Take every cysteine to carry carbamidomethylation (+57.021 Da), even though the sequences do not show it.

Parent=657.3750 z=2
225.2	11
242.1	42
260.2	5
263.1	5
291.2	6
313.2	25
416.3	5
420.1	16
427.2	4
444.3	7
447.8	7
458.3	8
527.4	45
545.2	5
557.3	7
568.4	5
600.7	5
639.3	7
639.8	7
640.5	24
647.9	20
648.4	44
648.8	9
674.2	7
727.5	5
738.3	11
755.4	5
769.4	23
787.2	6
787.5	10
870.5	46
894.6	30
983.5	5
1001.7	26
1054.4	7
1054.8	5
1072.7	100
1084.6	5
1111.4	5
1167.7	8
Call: LQAMTELPGLLK 99%
PTMs: none
Chemical formula: C59H104N14O17S
Calculated monoisotopic mass: 1312.7425 Da
Share of listed intensity explained: 71%
Cleavages seen: 8 of 11
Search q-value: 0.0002
Source protein: Glutamine--fructose-6-phosphate aminotransferase [isomerizing] (AB1Y20_008661, A0AB34IR50)
Protein's organism: Prymnesium parvum
Neutral mass: 1312.735 Da
Order not shown by the fragments: L1-Q2, P8-L10
Peak annotations:
m/z 225.2: b2-NH3
m/z 242.1: b2
m/z 260.2: y2
m/z 313.2: b3
m/z 416.3: a4
m/z 427.2: b4-NH3
m/z 444.3: b4
m/z 527.4: y5
m/z 545.2: b5
m/z 640.5: y6
m/z 648.4: precursor-H2O 2+
m/z 674.2: b6
m/z 769.4: y7 or b7-H2O
m/z 787.5: b7
m/z 870.5: y8
m/z 983.5: y9-H2O
m/z 1001.7: y9
m/z 1072.7: y10
m/z 1167.7: b11

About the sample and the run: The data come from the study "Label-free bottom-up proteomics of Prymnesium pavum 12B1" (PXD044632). Source species: Prymnesium parvum. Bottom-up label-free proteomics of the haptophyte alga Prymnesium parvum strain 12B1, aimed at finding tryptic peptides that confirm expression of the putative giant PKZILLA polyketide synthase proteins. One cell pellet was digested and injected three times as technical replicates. Sample details: strain: 12B1; material: lyophilized cell pellet; extract: tryptic peptides (urea/SDS lysate). Proteolytic enzyme: trypsin. Acquired on Orbitrap Fusion with CID. Fragment masses are of low resolution, good to about 0.5 m/z.